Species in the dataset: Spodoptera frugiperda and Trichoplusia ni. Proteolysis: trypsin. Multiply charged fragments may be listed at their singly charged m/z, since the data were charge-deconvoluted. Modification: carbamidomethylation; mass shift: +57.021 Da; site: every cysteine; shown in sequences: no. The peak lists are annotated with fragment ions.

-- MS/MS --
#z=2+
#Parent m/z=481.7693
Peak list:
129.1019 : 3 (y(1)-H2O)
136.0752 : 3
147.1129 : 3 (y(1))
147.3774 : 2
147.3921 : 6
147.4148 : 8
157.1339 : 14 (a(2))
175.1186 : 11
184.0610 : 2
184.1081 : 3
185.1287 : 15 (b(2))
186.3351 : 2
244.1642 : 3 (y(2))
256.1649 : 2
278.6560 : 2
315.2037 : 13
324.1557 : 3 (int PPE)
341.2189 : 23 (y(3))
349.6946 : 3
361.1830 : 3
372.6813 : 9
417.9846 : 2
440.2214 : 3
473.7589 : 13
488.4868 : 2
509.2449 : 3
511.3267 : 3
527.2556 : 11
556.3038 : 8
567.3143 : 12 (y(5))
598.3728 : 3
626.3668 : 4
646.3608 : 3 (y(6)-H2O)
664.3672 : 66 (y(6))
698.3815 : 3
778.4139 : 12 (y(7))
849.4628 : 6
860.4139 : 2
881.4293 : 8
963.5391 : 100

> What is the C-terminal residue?
K (lysine).

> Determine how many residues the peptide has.
9 amino acid residues.

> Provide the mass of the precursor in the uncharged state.
961.524 Da, where the mass equals 2 times (m/z − 1.00728).

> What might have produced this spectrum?
  LANPPEPPK - almost certain

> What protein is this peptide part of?
ATP synthase subunit d, mitochondrial (LOC118272318, A0A2H1W3Y3, Spodoptera frugiperda), residues 42 to 50 (not unique: other genes encoding it, 1).

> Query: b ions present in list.
b2.